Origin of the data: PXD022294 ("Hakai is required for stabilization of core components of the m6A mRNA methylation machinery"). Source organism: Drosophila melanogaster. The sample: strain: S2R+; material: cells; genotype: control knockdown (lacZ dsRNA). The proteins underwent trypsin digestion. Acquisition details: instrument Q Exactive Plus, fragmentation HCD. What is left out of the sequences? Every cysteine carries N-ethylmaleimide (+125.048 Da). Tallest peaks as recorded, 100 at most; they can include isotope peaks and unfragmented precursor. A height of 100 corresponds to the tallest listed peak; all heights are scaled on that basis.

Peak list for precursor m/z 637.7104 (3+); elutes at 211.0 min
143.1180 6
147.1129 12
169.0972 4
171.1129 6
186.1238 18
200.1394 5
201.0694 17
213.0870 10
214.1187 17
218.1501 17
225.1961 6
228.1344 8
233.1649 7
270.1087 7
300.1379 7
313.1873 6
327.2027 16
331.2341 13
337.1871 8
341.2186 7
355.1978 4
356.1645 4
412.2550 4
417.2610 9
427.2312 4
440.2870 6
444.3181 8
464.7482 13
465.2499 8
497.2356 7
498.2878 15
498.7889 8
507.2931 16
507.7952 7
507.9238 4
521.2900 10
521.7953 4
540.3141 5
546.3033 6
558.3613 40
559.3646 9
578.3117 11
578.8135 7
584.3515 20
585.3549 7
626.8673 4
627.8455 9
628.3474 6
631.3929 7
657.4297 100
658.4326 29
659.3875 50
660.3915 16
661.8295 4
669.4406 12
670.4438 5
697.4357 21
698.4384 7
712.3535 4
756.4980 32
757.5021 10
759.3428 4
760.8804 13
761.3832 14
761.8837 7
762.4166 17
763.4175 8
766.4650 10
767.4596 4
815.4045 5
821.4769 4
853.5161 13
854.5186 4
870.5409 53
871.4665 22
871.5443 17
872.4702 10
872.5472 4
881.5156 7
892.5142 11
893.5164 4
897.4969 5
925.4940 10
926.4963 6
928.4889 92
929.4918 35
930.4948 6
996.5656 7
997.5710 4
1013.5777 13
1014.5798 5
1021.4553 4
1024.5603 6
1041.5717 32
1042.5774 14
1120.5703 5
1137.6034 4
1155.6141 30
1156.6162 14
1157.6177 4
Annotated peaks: 147.1129 is y1; 218.1501 is y2; 331.2341 is y3; 444.3181 is y4; 558.3613 is y5; 657.4297 is y6; 756.4980 is y7; 870.5409 is y8; 626.8673 is y12^2+; 417.2610 is b3; 659.3875 is b5; 871.4665 is b7; 928.4889 is b8; 464.7482 is b8^2+; 1041.5717 is b9; 521.2900 is b9^2+; 1155.6141 is b10; 578.3117 is b10^2+; 627.8455 is b11^2+; 200.1394 is y2-18; 853.5161 is y8-17; 427.2312 is b7-18^2+; 1137.6034 is b10-18; 233.1649 is a2; 631.3929 is a5; 1013.5777 is a9; 143.1180 is int GL-28; 171.1129 is int GL; 186.1238 is int NV-28; 213.0870 is int PD; 214.1187 is int NV; 228.1344 is int LN; 270.1087 is int PDG; 313.1873 is int NVV; 327.2027 is int LNV; 341.2186 is int NLL; 412.2550 is int NLLA; 440.2870 is int VNLL; 497.2356 is int PDGLN; 546.3033 is int FRIE; 465.2499 is b8^2+ M+1; 521.7953 is b9^2+ M+1; 559.3646 is y5 M+1; 578.8135 is b10^2+ M+1; 628.3474 is b11^2+ M+1; 658.4326 is y6 M+1; 660.3915 is b5 M+1; 757.5021 is y7 M+1; 854.5186 is y8-17 M+1; 871.5443 is y8 M+1; 872.4702 is b7 M+1; 872.5472 is y8 M+2; 929.4918 is b8 M+1; 930.4948 is b8 M+2; 1014.5798 is a9 M+1; 1042.5774 is b9 M+1; 1156.6162 is b10 M+1; 1157.6177 is b10 M+2
Leading candidate: IFRIEPDGLNVVNLLAK 0.90
Calculated mass: 1910.0989 Da
Precursor error: +5.5 ppm
Explained intensity: 73%
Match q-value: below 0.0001
Source protein: Protein tudor (tud, P25823)
Residues: 740-756
Neutral mass: 1910.109 Da